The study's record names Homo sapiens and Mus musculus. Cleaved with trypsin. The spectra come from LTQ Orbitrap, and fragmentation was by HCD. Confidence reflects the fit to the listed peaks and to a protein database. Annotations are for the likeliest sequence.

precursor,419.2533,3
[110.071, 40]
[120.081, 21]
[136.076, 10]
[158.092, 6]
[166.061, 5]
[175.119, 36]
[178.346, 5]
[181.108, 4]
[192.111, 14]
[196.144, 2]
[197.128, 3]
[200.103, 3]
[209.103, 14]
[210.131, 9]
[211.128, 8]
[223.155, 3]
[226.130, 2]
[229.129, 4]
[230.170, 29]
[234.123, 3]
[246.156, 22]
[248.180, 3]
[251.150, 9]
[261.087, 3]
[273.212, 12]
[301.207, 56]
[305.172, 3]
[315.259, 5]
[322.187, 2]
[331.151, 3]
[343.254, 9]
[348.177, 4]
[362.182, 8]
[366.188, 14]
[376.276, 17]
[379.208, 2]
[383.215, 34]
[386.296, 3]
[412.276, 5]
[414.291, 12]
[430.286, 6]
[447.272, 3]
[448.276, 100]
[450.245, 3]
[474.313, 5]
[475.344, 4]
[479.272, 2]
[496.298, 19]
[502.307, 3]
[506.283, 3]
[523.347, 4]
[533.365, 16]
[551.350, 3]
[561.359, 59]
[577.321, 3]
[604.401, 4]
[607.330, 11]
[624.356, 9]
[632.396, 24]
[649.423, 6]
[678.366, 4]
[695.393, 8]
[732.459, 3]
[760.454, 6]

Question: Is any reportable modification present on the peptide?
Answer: Yes; a TMT 6/10/11-plex tag on the N-terminus.

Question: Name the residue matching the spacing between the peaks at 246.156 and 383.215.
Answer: gap=137.059; residue=histidine (H); residue mass=137.059

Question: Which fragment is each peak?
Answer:
mz,ion
110.071,imm(H)
120.081,imm(F)
158.092,y1-NH3
175.119,y1
181.108,internal-HA-CO
192.111,y3^2
200.103,internal-AQ
209.103,internal-HA
223.155,internal-IH-CO
229.129,y2-NH3
230.170,tag ion
246.156,y2
251.150,internal-IH
273.212,a1
301.207,b1
322.187,internal-IHA
366.188,y3-NH3
379.208,internal-QIH
383.215,y3
448.276,b2
450.245,internal-AQIH
479.272,y4-NH3
496.298,y4
533.365,a3
561.359,b3
604.401,a4
607.330,y5-NH3
624.356,y5
632.396,b4
678.366,y6-NH3
695.393,y6
732.459,a5
760.454,b5

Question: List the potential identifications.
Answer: {"(tmt)-AFLAQIHAR": "very high, 99%"}